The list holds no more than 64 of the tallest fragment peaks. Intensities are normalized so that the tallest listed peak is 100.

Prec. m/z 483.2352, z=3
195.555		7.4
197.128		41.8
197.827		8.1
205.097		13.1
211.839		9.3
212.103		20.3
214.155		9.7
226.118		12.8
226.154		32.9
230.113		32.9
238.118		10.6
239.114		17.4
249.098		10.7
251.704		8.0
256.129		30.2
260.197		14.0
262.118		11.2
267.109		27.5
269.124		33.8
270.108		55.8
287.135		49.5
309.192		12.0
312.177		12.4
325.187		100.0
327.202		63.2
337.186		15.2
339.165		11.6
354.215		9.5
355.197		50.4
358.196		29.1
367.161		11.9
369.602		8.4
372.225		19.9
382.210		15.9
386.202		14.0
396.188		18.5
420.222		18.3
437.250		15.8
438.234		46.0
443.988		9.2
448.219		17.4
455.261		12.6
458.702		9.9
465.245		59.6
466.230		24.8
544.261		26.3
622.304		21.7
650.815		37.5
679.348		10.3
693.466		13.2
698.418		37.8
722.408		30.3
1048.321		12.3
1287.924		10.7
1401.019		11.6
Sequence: FGGVAGEDERGPTR (90%)
PTMs: none
Chemical formula: C60H94N20O22
Calculated mass: 1446.6852 Da
Precursor mass error: -1.0 ppm
Explained intensity: 11%
Bond coverage: 5 of 13
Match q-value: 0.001
Source protein: Uncharacterized protein (CTHT_0018780, G0S2X0)
Position in protein: 112-125
Protein's organism: Chaetomium thermophilum
What each peak is: y13^2+ 650.815 | y6^2+ 358.196 | y10^2+ 544.261 | y12^2+ 622.304 | b2 205.097 | b3 262.118

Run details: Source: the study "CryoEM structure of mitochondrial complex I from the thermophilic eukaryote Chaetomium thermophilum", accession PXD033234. Sample origin: Thermochaetoides thermophila. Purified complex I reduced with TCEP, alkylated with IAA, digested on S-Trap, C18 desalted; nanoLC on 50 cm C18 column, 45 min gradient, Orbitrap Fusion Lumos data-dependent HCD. Experimental condition: material: purified mitochondrial complex I. Protein cleavage by trypsin. Mass spectrometer Orbitrap Fusion Lumos, fragmentation HCD.